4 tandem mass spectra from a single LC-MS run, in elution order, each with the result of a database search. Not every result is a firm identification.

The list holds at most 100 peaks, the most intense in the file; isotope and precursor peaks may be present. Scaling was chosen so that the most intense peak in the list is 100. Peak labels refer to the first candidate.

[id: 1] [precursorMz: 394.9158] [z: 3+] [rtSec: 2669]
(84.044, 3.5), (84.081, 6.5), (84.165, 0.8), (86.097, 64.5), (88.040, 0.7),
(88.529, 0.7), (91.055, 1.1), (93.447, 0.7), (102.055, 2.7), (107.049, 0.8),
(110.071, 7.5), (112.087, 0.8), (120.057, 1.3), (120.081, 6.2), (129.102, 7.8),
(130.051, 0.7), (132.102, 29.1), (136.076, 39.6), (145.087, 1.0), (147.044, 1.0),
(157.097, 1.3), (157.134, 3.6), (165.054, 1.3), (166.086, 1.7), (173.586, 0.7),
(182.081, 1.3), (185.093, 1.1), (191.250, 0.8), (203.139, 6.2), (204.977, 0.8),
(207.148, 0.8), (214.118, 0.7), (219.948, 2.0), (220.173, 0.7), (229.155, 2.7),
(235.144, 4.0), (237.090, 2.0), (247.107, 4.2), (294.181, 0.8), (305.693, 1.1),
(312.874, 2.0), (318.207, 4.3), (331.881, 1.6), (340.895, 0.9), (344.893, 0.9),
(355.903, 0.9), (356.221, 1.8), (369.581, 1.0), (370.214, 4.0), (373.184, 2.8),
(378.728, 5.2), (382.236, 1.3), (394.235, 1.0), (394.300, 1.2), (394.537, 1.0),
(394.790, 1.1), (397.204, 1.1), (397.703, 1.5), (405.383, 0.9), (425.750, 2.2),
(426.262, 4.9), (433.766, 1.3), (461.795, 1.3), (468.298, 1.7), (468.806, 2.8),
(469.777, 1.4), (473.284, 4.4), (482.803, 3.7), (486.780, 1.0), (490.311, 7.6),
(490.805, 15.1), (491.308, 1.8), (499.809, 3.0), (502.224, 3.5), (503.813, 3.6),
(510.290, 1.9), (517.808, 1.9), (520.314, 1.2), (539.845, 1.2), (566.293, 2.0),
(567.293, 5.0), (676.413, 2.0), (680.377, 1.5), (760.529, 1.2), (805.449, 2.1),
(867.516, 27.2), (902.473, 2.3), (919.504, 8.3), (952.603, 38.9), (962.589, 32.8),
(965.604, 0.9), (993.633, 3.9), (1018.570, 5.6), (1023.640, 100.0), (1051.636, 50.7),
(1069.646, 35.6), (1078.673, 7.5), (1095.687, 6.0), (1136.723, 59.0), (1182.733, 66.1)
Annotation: 132.10 [y1 +L]; 203.14 [y2 +A]; 185.09 [b2 +SP]; 305.69 [b5²⁺ +IRR]; 370.21 [b6²⁺ +E]; 867.52 [b7 +K]; 490.81 [b8²⁺ +L]; 1051.64 [b9 +A]; 1078.67 [y9-NH3]; 539.85 [y9-NH3²⁺]; 425.75 [b7-NH3²⁺]; 962.59 [b8-H2O]; 517.81 [b9-NH3²⁺]; 157.10 [a2]; 1023.64 [a9]; 1182.73 [precursor]; 84.04 [imm. E-H2O]; 84.08 [imm. K-NH3]; 86.10 [imm. L/I]; 102.06 [imm. E]; 112.09 [imm. R-NH3]; 491.31 [b8²⁺ M+1]
Putative IDs:
* SPIRREKLAL (prob. 0.65)
* SPLRREKLAL (prob. 0.30)
The sequence fits with Ile and with Leu.

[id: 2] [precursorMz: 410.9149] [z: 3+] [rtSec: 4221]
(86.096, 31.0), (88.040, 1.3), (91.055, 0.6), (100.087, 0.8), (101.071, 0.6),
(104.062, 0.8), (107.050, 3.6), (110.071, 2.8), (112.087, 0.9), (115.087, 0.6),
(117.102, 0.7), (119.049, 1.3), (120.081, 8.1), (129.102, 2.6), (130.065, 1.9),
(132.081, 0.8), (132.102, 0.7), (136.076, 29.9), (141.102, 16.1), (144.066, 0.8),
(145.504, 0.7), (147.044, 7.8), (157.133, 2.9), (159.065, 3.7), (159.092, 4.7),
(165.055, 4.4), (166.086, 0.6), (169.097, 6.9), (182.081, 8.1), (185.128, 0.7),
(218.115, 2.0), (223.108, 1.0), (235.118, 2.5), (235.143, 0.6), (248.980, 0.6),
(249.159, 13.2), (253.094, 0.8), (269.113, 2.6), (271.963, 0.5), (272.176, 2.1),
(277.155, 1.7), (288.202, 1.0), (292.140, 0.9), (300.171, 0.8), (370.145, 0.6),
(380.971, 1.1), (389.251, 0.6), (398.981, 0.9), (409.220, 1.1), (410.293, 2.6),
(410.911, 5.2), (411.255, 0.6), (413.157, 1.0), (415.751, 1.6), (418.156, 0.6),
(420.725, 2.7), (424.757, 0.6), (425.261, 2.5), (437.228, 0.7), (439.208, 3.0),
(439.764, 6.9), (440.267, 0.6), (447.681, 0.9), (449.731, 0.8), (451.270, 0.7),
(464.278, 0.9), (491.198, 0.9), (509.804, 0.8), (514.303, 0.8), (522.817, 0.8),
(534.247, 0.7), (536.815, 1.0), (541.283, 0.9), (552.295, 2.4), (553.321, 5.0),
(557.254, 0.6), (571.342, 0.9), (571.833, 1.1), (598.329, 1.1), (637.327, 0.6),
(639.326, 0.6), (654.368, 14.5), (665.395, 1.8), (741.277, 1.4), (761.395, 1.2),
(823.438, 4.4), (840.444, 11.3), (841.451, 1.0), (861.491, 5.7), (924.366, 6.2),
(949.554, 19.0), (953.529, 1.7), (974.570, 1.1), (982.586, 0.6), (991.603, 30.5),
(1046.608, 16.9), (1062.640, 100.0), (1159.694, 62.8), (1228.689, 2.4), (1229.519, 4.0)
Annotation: 132.10 [y1 +L]; 389.25 [y3 +RT]; 665.40 [y5 +YI]; 439.76 [y7²⁺ +GR]; 991.60 [y8 +I]; 1062.64 [y9 +A]; 1159.69 [y10 +P]; 169.10 [b2 +AP]; 861.49 [y7-NH3]; 974.57 [y8-NH3]; 522.82 [y9-H2O²⁺]; 571.34 [y10-H2O²⁺]; 571.83 [y10-NH3²⁺]; 141.10 [a2]; 157.13 [int AI-CO]; 185.13 [int AI]; 249.16 [int YI-CO]; 277.16 [int YI]; 86.10 [imm. L/I]; 112.09 [imm. R-NH3]; 136.08 [imm. Y]; 440.27 [y7²⁺ M+1]
Putative IDs:
* APAIGRYIRTL (prob. 0.95)
Chemical formula: C56H95N17O14
Cleavages seen: 7 of 10
Protein: Proteasome adapter and scaffold protein ECM29 (ECPAS, Q5VYK3)

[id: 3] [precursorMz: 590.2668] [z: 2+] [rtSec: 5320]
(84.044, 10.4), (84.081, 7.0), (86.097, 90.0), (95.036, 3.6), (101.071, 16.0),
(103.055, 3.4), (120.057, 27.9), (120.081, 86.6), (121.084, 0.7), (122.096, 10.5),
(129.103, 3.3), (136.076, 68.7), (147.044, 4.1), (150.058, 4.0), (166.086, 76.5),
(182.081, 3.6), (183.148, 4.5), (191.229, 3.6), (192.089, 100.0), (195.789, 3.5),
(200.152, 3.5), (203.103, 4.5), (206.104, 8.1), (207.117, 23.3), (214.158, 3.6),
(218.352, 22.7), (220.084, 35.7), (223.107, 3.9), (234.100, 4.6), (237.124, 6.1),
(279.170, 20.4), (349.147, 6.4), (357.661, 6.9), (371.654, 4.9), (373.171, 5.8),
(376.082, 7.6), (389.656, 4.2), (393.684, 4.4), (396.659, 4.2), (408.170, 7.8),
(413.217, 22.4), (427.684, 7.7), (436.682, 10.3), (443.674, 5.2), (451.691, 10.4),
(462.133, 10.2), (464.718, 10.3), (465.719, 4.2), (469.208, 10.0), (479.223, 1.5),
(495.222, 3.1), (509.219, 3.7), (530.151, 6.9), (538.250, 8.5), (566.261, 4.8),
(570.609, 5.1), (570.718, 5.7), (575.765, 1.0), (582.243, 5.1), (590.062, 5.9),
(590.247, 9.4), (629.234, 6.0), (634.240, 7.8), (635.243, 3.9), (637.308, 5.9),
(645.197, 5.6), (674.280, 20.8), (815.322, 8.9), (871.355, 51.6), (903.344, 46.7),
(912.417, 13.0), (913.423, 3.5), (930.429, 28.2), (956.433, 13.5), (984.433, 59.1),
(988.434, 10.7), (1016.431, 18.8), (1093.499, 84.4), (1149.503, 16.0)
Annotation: none
Putative IDs: unidentified

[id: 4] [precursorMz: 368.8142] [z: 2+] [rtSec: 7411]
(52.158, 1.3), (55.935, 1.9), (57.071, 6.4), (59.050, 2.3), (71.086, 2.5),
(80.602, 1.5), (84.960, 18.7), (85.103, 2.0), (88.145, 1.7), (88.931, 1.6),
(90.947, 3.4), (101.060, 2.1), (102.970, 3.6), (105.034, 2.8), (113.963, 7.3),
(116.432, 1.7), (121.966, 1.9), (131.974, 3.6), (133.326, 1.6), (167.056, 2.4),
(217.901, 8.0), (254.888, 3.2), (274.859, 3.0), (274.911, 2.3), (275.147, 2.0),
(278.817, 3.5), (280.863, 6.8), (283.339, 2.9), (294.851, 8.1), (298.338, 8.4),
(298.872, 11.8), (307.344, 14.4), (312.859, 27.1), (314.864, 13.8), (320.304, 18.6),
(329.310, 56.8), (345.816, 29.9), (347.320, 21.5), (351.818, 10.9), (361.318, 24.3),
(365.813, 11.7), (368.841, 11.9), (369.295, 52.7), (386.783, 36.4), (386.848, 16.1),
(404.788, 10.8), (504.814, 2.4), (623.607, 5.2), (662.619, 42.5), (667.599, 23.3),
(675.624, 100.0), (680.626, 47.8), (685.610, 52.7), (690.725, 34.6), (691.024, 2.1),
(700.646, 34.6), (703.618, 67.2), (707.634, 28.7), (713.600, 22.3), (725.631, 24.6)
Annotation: none
Putative IDs: unidentified

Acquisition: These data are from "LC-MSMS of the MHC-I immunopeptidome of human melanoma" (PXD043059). The specimen is from Homo sapiens. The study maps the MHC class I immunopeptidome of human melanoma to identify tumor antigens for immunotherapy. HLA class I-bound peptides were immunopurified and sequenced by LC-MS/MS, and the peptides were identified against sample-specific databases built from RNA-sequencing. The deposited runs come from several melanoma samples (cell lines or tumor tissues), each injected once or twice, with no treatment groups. Sample conditions: extract: MHC class I immunoprecipitated peptides. Measurement was carried out with no protease digestion. Instrument | orbitrap.